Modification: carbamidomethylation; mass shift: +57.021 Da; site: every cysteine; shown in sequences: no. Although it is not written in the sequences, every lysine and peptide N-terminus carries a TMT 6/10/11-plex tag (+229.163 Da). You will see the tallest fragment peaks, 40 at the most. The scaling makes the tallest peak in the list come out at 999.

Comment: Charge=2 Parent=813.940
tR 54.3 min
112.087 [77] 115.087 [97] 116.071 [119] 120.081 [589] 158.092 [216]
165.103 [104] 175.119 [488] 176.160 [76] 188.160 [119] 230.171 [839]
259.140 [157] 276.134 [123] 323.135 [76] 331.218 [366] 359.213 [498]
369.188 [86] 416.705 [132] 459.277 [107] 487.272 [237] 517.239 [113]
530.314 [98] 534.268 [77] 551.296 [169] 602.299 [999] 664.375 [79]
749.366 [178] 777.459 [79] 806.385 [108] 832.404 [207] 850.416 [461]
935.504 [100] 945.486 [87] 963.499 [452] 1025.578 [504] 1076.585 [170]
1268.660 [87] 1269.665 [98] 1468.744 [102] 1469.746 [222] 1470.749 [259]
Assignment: EQDFTLIFQTR [99%]
Share of listed intensity explained: 81%; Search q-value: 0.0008; Protein match: Ubiquitin carboxyl-terminal hydrolase 19 (Usp19, Q3UJD6); Protein positions: 357-367
Marked peaks:
112.087 [77](immonium R-NH3) 115.087 [97](n/a) 116.071 [119](n/a) 120.081 [589](immonium F) 158.092 [216](y1-NH3)
165.103 [104](n/a) 175.119 [488](y1) 176.160 [76](n/a) 188.160 [119](n/a) 230.171 [839](cleaved tag)
259.140 [157](y2-NH3) 276.134 [123](int FQ) 323.135 [76](n/a) 331.218 [366](a1) 359.213 [498](b1)
369.188 [86](n/a) 416.705 [132](n/a) 459.277 [107](a2) 487.272 [237](b2) 517.239 [113](n/a)
530.314 [98](n/a) 534.268 [77](y4-NH3) 551.296 [169](y4) 602.299 [999](b3) 664.375 [79](y5)
749.366 [178](b4) 777.459 [79](y6) 806.385 [108](n/a) 832.404 [207](b5-H2O) 850.416 [461](b5)
935.504 [100](a6) 945.486 [87](b6-H2O) 963.499 [452](b6) 1025.578 [504](y8) 1076.585 [170](b7)
1268.660 [87](y10) 1269.665 [98](y10 isotope) 1468.744 [102](n/a) 1469.746 [222](n/a) 1470.749 [259](n/a)

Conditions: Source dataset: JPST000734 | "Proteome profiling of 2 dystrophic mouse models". Sample from Mus musculus. Experimental condition: strain: C57BL/6 background; material: tibialis anterior muscle; health: mixed: healthy and Duchenne muscular dystrophy models; time: 80 weeks of age; multiplexed genotypes: wild type, mdx, mdx52 (3 mice each); fraction: IEF fraction 30. The peptides come from proteins digested with trypsin. Instrument = Q Exactive; fragmentation = HCD.